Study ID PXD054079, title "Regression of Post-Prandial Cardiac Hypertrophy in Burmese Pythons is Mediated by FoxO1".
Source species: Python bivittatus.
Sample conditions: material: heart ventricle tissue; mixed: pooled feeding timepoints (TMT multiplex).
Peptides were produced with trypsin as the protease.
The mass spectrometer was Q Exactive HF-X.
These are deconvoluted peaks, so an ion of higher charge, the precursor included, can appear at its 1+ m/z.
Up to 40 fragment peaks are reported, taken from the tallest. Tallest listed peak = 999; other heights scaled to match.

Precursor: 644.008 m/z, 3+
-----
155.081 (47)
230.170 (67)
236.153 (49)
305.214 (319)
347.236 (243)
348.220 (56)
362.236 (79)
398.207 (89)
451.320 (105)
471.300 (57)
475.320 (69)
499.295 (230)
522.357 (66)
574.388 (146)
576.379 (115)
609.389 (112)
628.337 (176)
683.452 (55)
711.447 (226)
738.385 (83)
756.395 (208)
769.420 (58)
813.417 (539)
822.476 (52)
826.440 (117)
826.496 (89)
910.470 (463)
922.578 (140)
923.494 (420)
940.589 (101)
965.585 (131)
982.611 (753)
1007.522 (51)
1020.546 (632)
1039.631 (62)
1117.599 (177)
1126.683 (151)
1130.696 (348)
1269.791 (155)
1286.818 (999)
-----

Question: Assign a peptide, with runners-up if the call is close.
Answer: (+304.21)-GHEQGPPPGC(+57.02)SAK(+304.21)
Probability: 99%
Could also be: none close

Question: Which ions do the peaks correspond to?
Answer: y1 451.320, y2 522.357, y3 609.389, y4 769.420, y5 826.440, y6 923.494, y7 1020.546, y8 1117.599, b1 362.236, b2 499.295, b3 628.337, b4 756.395, b5 813.417, b6 910.470, b7 1007.522, b4-H2O 738.385, b5-H2O²⁺ 398.207, a2 471.300, int. GP 155.081, tag ion 305.214

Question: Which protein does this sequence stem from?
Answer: Zona occludens protein 1 (TJP1, A0A9F5IN09), residues 1267 to 1279.

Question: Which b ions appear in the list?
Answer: b1, b2, b3, b4, b5, b6 and b7.

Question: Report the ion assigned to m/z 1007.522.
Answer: What appears at m/z 1007.522 is b7, namely the first 7 residues (GHEQGPP), charge 1+.